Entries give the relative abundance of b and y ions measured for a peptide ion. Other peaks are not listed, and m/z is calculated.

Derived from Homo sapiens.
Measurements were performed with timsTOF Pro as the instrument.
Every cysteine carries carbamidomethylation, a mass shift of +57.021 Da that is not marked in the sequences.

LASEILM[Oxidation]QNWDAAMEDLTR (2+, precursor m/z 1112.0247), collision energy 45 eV
276.167	30.6% y2
389.251	41.0% y3
401.203	47.0% b4
504.278	67.9% y4
514.287	42.5% b5
627.371	34.3% b6
633.320	100.0% y5
764.361	21.6% y6
774.407	28.4% b7
835.398	59.7% y7
902.465	37.3% b8
906.435	48.5% y8
1016.508	27.6% b9
1021.462	33.6% y9
1202.587	41.0% b10
1207.541	16.4% y10
1317.614	30.6% b11
1321.584	27.6% y11
1459.689	45.5% b13

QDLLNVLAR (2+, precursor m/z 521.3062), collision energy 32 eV
244.093	20.8% b2
246.156	9.2% y2
357.177	32.5% b3
359.240	21.3% y3
458.309	43.3% y4
572.352	100.0% y5
685.436	22.5% y6
798.520	24.2% y7
913.547	29.2% y8

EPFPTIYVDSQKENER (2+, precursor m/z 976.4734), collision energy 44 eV
374.171	73.3% b3
418.204	38.7% y3
547.247	66.7% y4
572.271	57.3% b5
675.342	100.0% y5
685.356	60.0% b6
848.419	74.7% b7
890.433	29.3% y7
1005.460	53.3% y8